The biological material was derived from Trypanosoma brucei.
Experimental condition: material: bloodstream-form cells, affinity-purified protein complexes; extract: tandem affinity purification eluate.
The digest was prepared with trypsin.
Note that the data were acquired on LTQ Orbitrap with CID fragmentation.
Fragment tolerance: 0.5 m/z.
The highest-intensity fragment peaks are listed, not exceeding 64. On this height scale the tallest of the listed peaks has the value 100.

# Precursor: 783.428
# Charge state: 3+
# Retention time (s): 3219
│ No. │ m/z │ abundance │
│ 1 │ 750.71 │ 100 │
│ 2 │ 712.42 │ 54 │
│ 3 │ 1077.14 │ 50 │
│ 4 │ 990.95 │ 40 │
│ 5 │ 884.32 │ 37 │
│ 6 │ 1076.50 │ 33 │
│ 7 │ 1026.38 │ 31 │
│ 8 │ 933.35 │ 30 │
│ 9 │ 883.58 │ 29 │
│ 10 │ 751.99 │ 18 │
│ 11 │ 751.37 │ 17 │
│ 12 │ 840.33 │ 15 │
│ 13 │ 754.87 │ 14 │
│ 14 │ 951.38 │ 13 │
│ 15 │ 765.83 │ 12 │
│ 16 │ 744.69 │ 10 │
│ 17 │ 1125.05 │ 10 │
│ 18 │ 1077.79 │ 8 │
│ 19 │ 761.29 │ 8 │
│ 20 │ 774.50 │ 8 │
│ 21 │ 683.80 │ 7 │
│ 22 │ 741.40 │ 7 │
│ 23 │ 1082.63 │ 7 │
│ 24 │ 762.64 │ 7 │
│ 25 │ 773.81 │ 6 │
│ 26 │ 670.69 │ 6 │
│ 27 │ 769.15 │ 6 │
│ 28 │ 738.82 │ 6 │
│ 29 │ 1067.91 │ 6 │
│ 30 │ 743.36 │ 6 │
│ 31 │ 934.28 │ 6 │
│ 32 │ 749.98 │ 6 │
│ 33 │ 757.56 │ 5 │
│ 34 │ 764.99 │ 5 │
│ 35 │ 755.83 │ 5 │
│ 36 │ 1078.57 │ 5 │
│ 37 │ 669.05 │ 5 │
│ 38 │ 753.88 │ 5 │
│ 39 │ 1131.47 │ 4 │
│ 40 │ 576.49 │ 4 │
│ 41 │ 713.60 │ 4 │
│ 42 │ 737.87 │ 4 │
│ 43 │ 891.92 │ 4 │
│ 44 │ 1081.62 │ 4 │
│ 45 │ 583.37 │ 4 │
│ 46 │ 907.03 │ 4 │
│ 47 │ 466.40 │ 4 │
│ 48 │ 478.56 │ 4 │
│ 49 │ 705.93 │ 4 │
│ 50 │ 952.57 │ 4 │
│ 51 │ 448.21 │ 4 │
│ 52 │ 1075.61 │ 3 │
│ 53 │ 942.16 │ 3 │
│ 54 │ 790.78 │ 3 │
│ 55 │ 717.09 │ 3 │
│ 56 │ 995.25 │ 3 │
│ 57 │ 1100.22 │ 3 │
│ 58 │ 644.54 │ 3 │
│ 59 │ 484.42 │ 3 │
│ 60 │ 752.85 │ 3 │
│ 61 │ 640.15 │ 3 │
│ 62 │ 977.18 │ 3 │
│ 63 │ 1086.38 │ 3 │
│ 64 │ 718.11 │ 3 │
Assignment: VPTADVSVVDLTFIATRDTSIK
P(correct): 99%
Mods: none
Intensity explained: 44%
Bonds covered: 8 of 21
Measured neutral mass: 2347.262 Da
Fragment annotation: y21(3+) = 750.71, y18(2+) = 990.95, y20(2+) = 1076.50, y19(2+) = 1026.38, y17(2+) = 933.35, y16(2+) = 883.58, b8-18 = 751.37, y15(2+) = 840.33, b18(2+) = 951.38, y21(2+) = 1125.05, b6 = 583.37, y4 = 448.21